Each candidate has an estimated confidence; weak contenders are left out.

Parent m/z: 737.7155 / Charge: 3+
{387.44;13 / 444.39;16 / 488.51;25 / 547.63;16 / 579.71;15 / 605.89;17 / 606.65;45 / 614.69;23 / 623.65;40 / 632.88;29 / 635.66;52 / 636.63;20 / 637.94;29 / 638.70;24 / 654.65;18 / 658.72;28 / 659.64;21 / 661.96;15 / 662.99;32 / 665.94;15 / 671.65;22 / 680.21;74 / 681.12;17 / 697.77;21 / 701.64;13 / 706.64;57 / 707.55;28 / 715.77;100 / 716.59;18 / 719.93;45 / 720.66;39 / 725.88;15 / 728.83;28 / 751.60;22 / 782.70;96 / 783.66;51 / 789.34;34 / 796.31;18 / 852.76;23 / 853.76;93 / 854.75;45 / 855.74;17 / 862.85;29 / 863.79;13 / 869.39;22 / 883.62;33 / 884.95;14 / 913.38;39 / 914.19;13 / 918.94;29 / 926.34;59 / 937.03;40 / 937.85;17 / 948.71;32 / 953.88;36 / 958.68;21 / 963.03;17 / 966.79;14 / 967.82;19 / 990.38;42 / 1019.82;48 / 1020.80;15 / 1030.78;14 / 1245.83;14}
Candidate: STLNEQEKEDAIAFFTVIR, 0.90
Modified residues: none; Formula: C98H155N25O33; Calculated mass: 2210.1219 Da; Error: +1.2 ppm; Explained intensity: 39%; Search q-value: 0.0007; Order not fixed by the main ion series: S1-A11, V17-R19
Fragment matches: 387.44 y3+; 488.51 y4+; 614.69 b11-H2O++; 623.65 b11++; 635.66 y5+; 636.63 y5+ isotope; 680.21 b12++; 715.77 b13++; 782.70 y6+; 783.66 y6+ isotope; 789.34 b14++; 853.76 y7+; 854.75 y7+ isotope; 862.85 b15++; 913.38 b16++; 966.79 y8+; 1245.83 b11+

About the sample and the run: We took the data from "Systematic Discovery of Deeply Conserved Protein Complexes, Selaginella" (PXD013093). Sample: Selaginella moellendorffii. Experimental condition: run type: fraction series; material: green tissue; extract: native protein extract, size exclusion chromatography; fraction: SEC fraction 26. Protease used: trypsin. Instrument = Orbitrap Fusion Lumos. Fragment m/z values are accurate only to about 0.5.